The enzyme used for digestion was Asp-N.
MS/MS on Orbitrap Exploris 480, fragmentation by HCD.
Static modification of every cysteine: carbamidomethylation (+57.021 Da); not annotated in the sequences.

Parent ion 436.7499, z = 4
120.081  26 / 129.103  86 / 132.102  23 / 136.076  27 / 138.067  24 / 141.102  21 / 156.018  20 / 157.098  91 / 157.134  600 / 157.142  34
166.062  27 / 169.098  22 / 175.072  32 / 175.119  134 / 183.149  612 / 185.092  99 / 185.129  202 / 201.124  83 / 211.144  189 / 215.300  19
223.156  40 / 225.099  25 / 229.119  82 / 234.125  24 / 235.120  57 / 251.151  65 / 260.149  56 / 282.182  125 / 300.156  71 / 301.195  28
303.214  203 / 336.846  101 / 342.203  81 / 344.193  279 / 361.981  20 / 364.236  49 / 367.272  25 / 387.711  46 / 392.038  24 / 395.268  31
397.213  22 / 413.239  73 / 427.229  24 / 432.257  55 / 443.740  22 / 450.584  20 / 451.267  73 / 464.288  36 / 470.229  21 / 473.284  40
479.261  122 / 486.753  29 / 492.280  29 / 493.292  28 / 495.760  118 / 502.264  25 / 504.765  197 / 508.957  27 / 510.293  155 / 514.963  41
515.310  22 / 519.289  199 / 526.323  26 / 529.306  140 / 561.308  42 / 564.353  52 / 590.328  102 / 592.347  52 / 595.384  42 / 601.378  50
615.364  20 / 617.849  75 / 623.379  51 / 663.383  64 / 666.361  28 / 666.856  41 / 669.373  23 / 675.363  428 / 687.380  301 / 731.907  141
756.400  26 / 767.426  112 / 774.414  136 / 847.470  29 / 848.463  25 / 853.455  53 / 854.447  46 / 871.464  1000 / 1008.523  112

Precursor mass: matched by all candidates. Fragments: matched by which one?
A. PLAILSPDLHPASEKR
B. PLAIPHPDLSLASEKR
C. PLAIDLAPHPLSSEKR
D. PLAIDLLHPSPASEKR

D
Looking at matched b and y ions, we get 17 for A, 13 for B, 16 for C and 25 for D.

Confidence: 99%
Peak labels:
y8+: 871.464
a2+: 183.149
internal-LA-CO: 157.134
y12++: 675.363
y6+: 687.380
y6++: 344.193
y2+: 303.214
internal-LA: 185.129
y4+: 519.289
y9++: 504.765
b2+: 211.144
b5+: 510.293
y13++: 731.907
b10++: 529.306
y7+: 774.414
y1+: 175.119
b3+: 282.182
internal-DLLH: 479.261
y9-H2O++: 495.760
y14++: 767.426
y9+: 1008.523
y5+: 590.328
y9+++: 336.846
internal-PS: 185.092
internal-PS-CO: 157.098
internal-ID-CO: 201.124
internal-ID: 229.119
internal-IDL: 342.203
y11++: 617.849
internal-LAID: 413.239
internal-AID: 300.156
internal-LH: 251.151
internal-HP: 235.120
y4++: 260.149
y3+: 432.257
y8-H2O+: 853.455
b6+: 623.379
internal-LLH: 364.236
y7++: 387.711
y10++: 561.308
a6+: 595.384
y12-NH3++: 666.856
internal-LH-CO: 223.156
b4+: 395.268
b5-H2O+: 492.280
y12-H2O++: 666.361
y7-H2O+: 756.400
y4-NH3+: 502.264
a4+: 367.272
y8-H2O++: 427.229
y6-H2O+: 669.373
internal-PA: 169.098
internal-PA-CO: 141.102